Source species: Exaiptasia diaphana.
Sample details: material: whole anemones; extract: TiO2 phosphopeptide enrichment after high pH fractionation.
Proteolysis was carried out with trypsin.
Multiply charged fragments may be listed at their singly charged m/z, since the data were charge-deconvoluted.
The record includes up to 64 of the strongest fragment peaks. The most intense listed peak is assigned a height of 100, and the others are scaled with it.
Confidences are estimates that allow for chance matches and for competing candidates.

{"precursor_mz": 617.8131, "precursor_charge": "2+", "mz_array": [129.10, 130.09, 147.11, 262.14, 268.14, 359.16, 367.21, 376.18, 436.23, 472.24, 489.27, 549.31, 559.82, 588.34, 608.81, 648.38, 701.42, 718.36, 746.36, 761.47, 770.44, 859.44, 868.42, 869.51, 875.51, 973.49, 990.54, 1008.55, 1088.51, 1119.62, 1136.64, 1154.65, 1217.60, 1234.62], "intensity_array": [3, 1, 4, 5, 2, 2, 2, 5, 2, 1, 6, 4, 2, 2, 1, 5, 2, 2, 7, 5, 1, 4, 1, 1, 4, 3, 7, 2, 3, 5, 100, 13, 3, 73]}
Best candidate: [Gln->pyro-Glu]-QRVS[Phospho]LVLNDK
ID confidence: confident
Modifications: cyclisation to pyroglutamate on the N-terminus and phosphorylation on S4; Formula: C50H88N15O19P; Calculated mass: 1233.6119 Da; Error: -0.2 ppm; Backbone bonds with an ion: 8 of 9; Species: Exaiptasia diaphana; Neutral mass: 1233.612 Da; Stretches of unproven order: Q1-R2
Peak identities: y1-H2O = 129.10, y1-NH3 = 130.09, y1 = 147.11, y2 = 262.14, b2 = 268.14, y3-NH3 = 359.16, b3 = 367.21, y3 = 376.18, b4-H3PO4 = 436.23, y4-NH3 = 472.24, y4 = 489.27, b5-H3PO4 = 549.31, y5 = 588.34, prec-H2O²⁺ = 608.81, b6-H3PO4 = 648.38, y6 = 701.42, a6 = 718.36, b6 = 746.36, b7-H3PO4 = 761.47, y7-H3PO4 = 770.44, b7 = 859.44, y7 = 868.42, y8-H3PO4 = 869.51, b8-H3PO4 = 875.51, b8 = 973.49, b9-H3PO4 = 990.54, b9 = 1088.51, prec = 1234.62